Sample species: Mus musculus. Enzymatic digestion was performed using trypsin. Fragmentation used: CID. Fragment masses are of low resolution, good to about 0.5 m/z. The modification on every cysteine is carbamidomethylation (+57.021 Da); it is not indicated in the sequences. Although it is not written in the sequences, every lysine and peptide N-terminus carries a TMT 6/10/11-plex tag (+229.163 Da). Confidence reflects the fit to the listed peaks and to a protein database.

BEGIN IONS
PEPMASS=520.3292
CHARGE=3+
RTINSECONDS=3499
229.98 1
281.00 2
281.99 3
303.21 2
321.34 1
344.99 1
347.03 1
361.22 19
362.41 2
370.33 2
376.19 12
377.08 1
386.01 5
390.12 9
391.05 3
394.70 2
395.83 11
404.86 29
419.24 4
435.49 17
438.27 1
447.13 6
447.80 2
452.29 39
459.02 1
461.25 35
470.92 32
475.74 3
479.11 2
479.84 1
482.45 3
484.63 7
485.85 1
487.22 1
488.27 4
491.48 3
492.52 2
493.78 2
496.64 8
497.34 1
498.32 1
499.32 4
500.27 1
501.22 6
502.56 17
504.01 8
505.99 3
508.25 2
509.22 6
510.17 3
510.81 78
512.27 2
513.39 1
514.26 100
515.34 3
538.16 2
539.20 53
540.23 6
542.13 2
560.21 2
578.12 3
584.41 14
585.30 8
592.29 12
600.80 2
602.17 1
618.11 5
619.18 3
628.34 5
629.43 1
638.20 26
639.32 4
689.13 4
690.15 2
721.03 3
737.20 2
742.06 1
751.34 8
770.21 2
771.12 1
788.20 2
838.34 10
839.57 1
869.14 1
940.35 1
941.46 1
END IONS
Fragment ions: y1 at 376.19, y2 at 539.20, y3 at 638.20, y4 at 751.34, y5 at 838.34, y6²⁺ at 488.27, b4 at 584.41, b5²⁺ at 361.22, b6²⁺ at 404.86, b7²⁺ at 461.25, b8²⁺ at 510.81, b9²⁺ at 592.29, b6-H2O²⁺ at 395.83, b7-H2O²⁺ at 452.29, parent-H2O³⁺ at 514.26, y1+i at 377.08, y2+i at 540.23, y3+i at 639.32
Proposed sequence: LGAIHSLVYK (confidence 99%)
Modified residues: only the fixed ones
Calculated monoisotopic mass: 1557.9648 Da
Intensity explained: 66%
Bond coverage: 6 of 9
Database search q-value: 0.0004
Taxon: Mus musculus
Observed mass: 1557.966 Da
Order not fixed by the main ion series: L1-I4